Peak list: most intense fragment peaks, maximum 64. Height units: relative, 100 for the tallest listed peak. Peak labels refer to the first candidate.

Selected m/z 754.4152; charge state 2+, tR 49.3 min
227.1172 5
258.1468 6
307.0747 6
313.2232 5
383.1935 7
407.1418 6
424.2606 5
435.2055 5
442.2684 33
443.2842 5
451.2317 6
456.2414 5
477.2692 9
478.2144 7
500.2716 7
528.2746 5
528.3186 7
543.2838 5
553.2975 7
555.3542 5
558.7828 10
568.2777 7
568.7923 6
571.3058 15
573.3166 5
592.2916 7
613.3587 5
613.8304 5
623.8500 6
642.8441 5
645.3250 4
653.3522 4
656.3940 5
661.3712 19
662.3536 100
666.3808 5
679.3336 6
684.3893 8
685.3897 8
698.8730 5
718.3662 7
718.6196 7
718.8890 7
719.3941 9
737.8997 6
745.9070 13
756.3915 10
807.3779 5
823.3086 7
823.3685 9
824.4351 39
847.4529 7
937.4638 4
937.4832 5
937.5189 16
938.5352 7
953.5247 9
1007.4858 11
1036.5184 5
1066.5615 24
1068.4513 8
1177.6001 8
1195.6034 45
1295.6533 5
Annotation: 258.1468 (internal-KE), 313.2232 (b3), 424.2606 (b4-H2O), 442.2684 (b4), 500.2716 (internal-LKEE), 553.2975 (b5-H2O), 568.2777 (b9^2+), 571.3058 (b5), 653.3522 (y10-H2O^2+), 656.3940 (a6), 661.3712 (y5), 662.3536 (y10^2+), 666.3808 (b6-H2O), 684.3893 (b6), 718.8890 (y11^2+), 719.3941 (y11^2+ isotope), 745.9070 (precursor-NH3^2+), 824.4351 (y6), 847.4529 (b7), 937.5189 (y7), 1007.4858 (b8), 1066.5615 (y8), 1177.6001 (y9-H2O), 1195.6034 (y9)
Top hit: ALKEELYC(+57.02)QLIK
Posterior probability: 99%
Modifications: carbamidomethylation on C8
Calculated monoisotopic mass: 1506.8116 Da
Matched intensity: 62%
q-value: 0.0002

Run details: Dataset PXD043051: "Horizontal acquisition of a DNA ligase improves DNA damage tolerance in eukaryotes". The biological material was derived from Adineta vaga. Recorded for this sample: material: whole animal soluble protein extract. Proteins were proteolysed with trypsin. Instrument of acquisition: timsTOF Pro.